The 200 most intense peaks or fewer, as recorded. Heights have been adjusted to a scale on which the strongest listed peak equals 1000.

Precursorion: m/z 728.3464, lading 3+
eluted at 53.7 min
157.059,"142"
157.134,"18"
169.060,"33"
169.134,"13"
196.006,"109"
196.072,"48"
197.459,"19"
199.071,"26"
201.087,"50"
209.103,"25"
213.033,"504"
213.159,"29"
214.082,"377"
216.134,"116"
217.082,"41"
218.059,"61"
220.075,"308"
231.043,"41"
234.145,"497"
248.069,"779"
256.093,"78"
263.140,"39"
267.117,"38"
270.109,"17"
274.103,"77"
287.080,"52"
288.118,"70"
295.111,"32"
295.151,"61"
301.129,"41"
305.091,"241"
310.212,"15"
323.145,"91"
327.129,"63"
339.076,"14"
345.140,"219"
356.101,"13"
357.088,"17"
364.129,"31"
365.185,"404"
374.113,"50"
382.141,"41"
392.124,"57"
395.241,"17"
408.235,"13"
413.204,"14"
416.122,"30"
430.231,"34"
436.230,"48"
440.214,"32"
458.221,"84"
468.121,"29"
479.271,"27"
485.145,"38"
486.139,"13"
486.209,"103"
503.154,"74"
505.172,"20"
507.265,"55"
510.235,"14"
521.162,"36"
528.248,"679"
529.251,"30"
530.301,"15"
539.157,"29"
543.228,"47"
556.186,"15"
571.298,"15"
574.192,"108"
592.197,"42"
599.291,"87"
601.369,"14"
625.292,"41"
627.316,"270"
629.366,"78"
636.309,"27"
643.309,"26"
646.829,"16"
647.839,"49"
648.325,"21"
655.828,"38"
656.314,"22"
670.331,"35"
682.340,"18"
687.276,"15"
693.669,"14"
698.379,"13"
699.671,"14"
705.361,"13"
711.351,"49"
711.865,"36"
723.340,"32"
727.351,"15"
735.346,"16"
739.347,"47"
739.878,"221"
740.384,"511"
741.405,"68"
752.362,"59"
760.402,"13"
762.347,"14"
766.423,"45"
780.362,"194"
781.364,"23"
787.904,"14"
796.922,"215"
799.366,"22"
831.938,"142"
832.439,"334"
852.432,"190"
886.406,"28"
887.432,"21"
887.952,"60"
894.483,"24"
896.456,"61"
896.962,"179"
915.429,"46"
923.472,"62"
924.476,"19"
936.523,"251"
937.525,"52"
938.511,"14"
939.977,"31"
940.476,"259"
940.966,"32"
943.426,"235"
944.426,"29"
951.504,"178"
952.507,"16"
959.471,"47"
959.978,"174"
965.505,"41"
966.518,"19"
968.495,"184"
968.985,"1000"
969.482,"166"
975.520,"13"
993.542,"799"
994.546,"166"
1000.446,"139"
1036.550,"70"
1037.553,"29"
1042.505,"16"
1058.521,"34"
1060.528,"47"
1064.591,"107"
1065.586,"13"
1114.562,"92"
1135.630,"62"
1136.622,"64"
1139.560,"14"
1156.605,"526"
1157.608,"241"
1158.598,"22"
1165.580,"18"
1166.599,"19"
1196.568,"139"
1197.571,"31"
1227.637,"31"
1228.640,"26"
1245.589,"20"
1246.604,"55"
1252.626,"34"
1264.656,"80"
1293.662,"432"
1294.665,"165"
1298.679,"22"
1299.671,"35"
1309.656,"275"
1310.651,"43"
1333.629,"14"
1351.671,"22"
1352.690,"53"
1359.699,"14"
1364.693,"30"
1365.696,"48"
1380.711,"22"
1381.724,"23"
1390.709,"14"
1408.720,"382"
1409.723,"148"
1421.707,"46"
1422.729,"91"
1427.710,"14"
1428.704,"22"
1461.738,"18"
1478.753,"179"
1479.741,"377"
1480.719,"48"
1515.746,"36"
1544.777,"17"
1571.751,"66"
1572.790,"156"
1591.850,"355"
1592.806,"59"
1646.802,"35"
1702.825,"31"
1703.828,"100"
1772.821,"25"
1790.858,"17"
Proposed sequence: SC[Carbamidomethyl]GSEAIGGAHYGPVLVYMSK 99%
Modified residues: carbamidomethylation on C2
Molecular formula: C95H147N25O30S2
Precursor mass error: -0.6 ppm
Matched intensity: 45%
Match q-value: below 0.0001
Protein's organism: Sordaria macrospora
Measured neutral mass: 2182.017 Da
Order not fixed by the main ion series: S1-C2, P14-L16, S20-K21
Labelled peaks: 993.542 y9 | 248.069 b2 | 528.248 y4 | 1156.605 y10 | 234.145 y2 | 1293.662 y11 | 365.185 y3 | 220.075 a2 | 627.316 y5 | 936.523 y8 | 305.091 b3 | 1157.608 y10 M+1 | 739.878 y14^2+ | 345.140 int GSEA | 968.495 y19^2+ | 1478.753 y14 | 959.978 y19-NH3^2+ | 994.546 y9 M+1 | 1294.665 y11 M+1 | 831.938 y16^2+ | 216.134 y2-H2O | 574.192 b6-H2O | 323.145 int GGAH | 256.093 int GSE-H2O | 274.103 int GSE | 503.154 b5-H2O | 288.118 int SEA | 218.059 int C[Carbamidomethyl]G | 896.456 y17^2+ | 887.952 y17-NH3^2+ | 392.124 b4 | 507.265 int LVYM | 287.080 b3-H2O | 937.525 y8 M+1 | 201.087 int EA | 374.113 b4-H2O | 1365.696 y12 M+1 | 959.471 y19-H2O^2+ | 1421.707 y13 | 592.197 b6 | 382.141 int YMS | 301.129 int HY | 217.082 int SE | 263.140 int VY | 267.117 int YM-CO | 521.162 b5 | 295.111 int YM | 364.129 a4 | 939.977 y18^2+ | 1364.693 y12 | 529.251 y4 M+1 | 213.159 int VL | 199.071 int SE-H2O | 209.103 int AH | 270.109 int SEA-H2O | 310.212 int PVL | 687.276 b7-H2O | 510.235 y4-H2O | 787.904 y15-NH3^2+ | 975.520 y9-H2O

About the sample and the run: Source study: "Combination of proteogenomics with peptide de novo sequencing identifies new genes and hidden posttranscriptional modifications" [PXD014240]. Sampled organism(s): Sordaria macrospora. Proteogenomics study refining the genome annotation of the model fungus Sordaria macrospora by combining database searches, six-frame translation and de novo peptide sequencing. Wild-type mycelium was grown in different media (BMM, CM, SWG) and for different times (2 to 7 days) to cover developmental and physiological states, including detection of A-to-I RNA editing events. Conditions of this sample: strain: R19027 (wild type); genotype: wild type; genome: PRJNA391581; material: mycelium; time: 7 days; medium: BMM liquid medium; method: trypsin digestion, pH 8. The enzyme used for digestion was trypsin.